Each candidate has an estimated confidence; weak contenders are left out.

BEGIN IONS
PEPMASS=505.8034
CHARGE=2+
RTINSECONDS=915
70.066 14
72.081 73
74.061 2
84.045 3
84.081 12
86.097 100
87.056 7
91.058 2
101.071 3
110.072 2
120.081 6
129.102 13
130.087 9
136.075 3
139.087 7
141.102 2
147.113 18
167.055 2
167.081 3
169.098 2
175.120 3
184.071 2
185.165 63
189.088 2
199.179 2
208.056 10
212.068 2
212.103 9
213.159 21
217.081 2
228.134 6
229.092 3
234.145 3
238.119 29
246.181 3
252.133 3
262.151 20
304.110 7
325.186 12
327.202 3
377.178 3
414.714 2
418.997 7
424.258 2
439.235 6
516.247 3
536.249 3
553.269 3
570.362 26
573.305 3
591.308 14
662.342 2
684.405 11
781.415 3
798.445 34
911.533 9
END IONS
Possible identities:
* VLPKVPDSR - 0.95
Modified residues: none | Precursor error: +0.2 ppm | Bond coverage: 6 of 8 | From protein: Fanconi anemia group A protein (FANCA, O15360) | Taxon: Homo sapiens
Annotation: 70.066 (immonium P), 72.081 (immonium V), 84.081 (immonium K-NH3), 86.097 (immonium L/I), 175.120 (y1), 185.165 (a2), 213.159 (b2), 262.151 (y2), 377.178 (y3), 573.305 (y5), 781.415 (y7-NH3), 798.445 (y7), 911.533 (y8)

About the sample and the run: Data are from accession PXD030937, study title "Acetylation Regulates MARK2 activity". Biological source: Homo sapiens. Conditions of this sample: strain: 293A; material: immunopurified MARK2 gel band from transfected cells; genotype: MARK2-K82R (kinase inactive) overexpression. Proteins were cut into peptides with trypsin. For these measurements the instrument was Q Exactive HF and fragmentation was done by HCD.